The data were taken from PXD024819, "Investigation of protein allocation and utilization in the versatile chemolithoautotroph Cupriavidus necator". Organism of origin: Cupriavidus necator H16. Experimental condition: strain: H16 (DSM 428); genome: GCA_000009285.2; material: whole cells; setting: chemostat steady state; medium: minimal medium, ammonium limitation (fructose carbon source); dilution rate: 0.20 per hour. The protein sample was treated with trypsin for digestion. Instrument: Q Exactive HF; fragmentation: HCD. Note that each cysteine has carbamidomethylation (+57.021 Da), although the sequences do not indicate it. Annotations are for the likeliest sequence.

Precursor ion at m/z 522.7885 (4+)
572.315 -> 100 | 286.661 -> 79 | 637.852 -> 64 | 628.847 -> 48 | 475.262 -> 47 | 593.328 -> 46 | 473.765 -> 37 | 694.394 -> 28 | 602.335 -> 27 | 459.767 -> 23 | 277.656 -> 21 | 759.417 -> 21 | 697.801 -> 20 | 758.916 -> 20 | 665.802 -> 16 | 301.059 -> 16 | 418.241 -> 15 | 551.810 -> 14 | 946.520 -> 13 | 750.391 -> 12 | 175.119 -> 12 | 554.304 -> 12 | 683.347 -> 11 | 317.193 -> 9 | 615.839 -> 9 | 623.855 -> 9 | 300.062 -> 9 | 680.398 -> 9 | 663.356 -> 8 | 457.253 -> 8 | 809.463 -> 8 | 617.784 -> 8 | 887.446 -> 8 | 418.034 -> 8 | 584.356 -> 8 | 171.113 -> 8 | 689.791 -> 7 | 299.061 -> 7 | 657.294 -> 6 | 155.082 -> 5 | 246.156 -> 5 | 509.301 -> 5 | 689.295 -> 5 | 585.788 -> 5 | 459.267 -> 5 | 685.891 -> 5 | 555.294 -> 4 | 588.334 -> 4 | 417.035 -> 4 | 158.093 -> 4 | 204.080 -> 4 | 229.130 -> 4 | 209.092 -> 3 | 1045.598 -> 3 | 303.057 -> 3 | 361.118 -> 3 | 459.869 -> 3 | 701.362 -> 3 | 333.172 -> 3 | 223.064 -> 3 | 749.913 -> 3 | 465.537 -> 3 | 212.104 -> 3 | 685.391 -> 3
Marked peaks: 155.082 [int. PG], 158.093 [y1-NH3+], 175.119 [y1+], 229.130 [y2-NH3+], 246.156 [y2+], 277.656 [y6-H2O++], 286.661 [y6++], 317.193 [y3+], 418.241 [y4+], 457.253 [y5-H2O+], 473.765 [b9++], 475.262 [y5+], 551.810 [b11++], 554.304 [y6-H2O+], 555.294 [y6-NH3+], 572.315 [y6+], 584.356 [b5+], 593.328 [b12-H2O++], 602.335 [b12++], 628.847 [b13-H2O++], 637.852 [b13++], 683.347 [y7-H2O+], 685.391 [b14-H2O++], 685.891 [b14-H2O++ isotope], 694.394 [b14++], 701.362 [y7+], 749.913 [b15-H2O++], 758.916 [b15++], 759.417 [b15++ isotope], 809.463 [b8+], 946.520 [b9+], 1045.598 [b10+]
Top hit: VSQRIPAGHVGTALEPGTAAR
Reliability: 99%
Calculated monoisotopic mass: 2087.1236 Da
Precursor error: +0.6 ppm
Share of listed intensity explained: 74%
Precursor neutral mass: 2087.125 Da
Likely also present: AVCAEM[+15.9949]HSGFGNLR, charge 3, m/z 522.24; its peaks: 171.113 [b2+], 459.267 [y4+], 663.356 [y6+], 750.391 [y7+], 887.446 [y8+]